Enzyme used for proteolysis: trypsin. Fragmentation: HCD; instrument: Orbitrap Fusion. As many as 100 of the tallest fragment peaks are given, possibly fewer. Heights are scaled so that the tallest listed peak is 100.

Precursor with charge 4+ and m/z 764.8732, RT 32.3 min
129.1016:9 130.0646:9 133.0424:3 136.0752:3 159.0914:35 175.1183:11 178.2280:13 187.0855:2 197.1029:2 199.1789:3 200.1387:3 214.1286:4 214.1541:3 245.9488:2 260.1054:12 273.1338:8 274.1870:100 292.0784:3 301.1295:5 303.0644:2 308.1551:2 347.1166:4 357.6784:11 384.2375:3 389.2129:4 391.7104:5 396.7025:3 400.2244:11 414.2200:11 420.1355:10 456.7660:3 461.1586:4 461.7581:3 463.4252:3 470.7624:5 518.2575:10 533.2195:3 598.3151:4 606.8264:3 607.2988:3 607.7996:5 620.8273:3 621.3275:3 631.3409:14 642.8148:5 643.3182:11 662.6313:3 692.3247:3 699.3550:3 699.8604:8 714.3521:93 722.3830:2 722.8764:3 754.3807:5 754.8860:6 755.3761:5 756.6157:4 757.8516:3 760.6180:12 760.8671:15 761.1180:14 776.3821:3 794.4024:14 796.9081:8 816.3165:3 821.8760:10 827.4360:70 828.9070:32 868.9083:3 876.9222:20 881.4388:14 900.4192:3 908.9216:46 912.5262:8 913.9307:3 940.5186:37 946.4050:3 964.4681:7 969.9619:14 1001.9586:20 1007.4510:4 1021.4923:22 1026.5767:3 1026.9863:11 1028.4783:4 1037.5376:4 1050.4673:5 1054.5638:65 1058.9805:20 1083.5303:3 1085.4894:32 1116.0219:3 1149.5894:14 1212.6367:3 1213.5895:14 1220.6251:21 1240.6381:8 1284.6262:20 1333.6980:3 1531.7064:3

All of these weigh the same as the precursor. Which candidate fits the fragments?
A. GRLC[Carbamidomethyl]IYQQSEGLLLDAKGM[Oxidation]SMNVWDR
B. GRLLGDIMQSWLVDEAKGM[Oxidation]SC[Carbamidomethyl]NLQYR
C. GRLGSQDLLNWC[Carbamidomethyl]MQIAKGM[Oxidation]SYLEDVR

Best fit: C
Ion types: b and y; matched: 3 for A, 3 for B and 30 for C.

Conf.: 99%
Assignments: [(133.0424, "imm(C(cam))"), (136.0752, "imm(Y)"), (159.0914, "imm(W)"), (175.1183, "y1"), (197.1029, "b2-NH3"), (200.1387, "internal AK"), (214.1286, "b2"), (260.1054, "internal MQ"), (273.1338, "internal NW-CO"), (274.1870, "y2"), (292.0784, "internal C[Carbamidomethyl]M"), (301.1295, "internal NW"), (347.1166, "internal WC[Carbamidomethyl]"), (357.6784, "b7++"), (384.2375, "b4"), (389.2129, "y3"), (414.2200, "b8++"), (420.1355, "internal C[Carbamidomethyl]MQ"), (461.1586, "internal NWC[Carbamidomethyl]"), (461.7581, "b9-H2O++"), (470.7624, "b9++"), (518.2575, "y4"), (533.2195, "internal C[Carbamidomethyl]MQI"), (607.2988, "y10++"), (607.7996, "y10++ isotope"), (620.8273, "b11++"), (621.3275, "b11++ isotope"), (631.3409, "y5"), (642.8148, "y11++"), (692.3247, "b12-NH3++"), (699.3550, "y12++"), (714.3521, "b7"), (754.3807, "y13-H2O++"), (754.8860, "y13-H2O++ isotope"), (757.8516, "b13-NH3++"), (760.6180, "precursor-NH3++++"), (760.8671, "precursor-NH3++++ isotope"), (761.1180, "precursor-NH3++++ 2nd isotope"), (776.3821, "y6-H2O"), (794.4024, "y6"), (796.9081, "y14-CH4SO++"), (821.8760, "b14-NH3++"), (827.4360, "b8"), (828.9070, "y14++"), (876.9222, "y15-CH4SO++"), (881.4388, "y7"), (900.4192, "y15-NH3++"), (908.9216, "y15++"), (912.5262, "a9"), (913.9307, "b16-NH3++"), (940.5186, "b9"), (964.4681, "y8-CH4SO"), (969.9619, "y16-CH4SO++"), (1001.9586, "y16++"), (1021.4923, "y9-CH4SO"), (1026.9863, "y17-CH4SO++"), (1028.4783, "y8"), (1037.5376, "b10-NH3"), (1050.4673, "y17-NH3++"), (1054.5638, "b10"), (1058.9805, "y17++"), (1085.4894, "y9"), (1149.5894, "y10-CH4SO"), (1213.5895, "y10"), (1220.6251, "y11-CH4SO"), (1240.6381, "b11"), (1284.6262, "y11"), (1531.7064, "b13")]